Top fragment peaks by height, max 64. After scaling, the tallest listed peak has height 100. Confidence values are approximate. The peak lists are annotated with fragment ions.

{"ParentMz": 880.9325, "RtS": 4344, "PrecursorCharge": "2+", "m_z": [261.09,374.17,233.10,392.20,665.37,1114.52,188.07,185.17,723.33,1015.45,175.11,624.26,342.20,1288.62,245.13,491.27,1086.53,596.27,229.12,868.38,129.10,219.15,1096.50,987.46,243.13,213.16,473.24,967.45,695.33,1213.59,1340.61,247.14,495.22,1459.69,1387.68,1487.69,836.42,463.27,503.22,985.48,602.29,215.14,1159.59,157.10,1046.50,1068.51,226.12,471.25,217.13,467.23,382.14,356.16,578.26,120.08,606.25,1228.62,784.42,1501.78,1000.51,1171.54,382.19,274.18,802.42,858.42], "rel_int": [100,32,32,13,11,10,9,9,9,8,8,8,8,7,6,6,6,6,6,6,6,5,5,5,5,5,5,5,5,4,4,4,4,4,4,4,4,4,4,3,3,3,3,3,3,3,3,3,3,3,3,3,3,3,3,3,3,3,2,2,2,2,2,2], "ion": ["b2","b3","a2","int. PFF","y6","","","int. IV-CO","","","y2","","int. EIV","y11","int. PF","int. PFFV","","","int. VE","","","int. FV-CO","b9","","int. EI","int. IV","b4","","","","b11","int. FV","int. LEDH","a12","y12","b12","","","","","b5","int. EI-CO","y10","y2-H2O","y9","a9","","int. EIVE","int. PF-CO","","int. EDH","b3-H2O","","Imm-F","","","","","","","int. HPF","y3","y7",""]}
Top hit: MEIVELEDHPFFVGV - 99%
Mods: none
Elemental formula: C82H121N17O24S
Intensity explained: 72%
Bonds covered: 10 of 14
Protein match: CTP synthase 1 (CTPS1, P17812)
Residues: 509-523

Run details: The sample comes from Homo sapiens. Sample details: clinical group: histologically normal; time: adult; material: CD4+ T cells; extract: basic reversed-phase peptide fractionation; method: basic reversed-phase fractionation, LTQ Orbitrap Elite; fraction: 11. Tandem mass spectra were obtained by HCD.